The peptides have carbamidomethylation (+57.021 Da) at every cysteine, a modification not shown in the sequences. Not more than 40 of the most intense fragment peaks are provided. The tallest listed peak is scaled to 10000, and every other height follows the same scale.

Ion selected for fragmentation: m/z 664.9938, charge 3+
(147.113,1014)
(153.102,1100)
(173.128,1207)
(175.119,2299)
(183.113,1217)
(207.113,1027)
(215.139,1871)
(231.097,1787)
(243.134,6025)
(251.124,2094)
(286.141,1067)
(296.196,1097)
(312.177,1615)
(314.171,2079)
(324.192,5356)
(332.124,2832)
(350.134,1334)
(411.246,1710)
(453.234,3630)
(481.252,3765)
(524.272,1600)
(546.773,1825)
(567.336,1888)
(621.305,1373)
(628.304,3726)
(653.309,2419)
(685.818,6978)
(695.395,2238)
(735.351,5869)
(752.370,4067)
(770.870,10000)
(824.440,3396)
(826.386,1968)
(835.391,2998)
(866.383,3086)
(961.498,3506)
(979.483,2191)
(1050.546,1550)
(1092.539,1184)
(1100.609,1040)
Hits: {"[Gln->pyro-Glu]-QVLEAVDYMHEQGVVHR": 0.99}
Modifications: cyclisation to pyroglutamate on the N-terminus
Elemental formula: C87H133N25O27S
Precursor error: +3.6 ppm
Explained intensity: 74%
Bonds covered: 13 of 16
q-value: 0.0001
Organism: Psylliodes chrysocephalus
Labelled peaks: y13^2 770.870; y11^2 685.818; int. LE 243.134; y12^2 735.351; b3 324.192; y8^2 481.252; y10^2 628.304; b4 453.234; y8 961.498; y7 824.440; y14^2 835.391; y1 175.119; y6 695.395; int. LEA 314.171; y14-H2O^2 826.386; y5 567.336; int. LE-CO 215.139; y9^2 546.773; y3 411.246; y2 312.177; b5 524.272; a2 183.113; y9 1092.539; a3 296.196; int. AVD 286.141

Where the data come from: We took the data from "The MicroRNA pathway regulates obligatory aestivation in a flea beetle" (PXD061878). Biological source: Psylliodes chrysocephalus. Experimental condition: material: whole body, adult females (pool of 4). Digested with trypsin. The peptide ions were fragmented by HCD; the mass spectrometer was Q Exactive.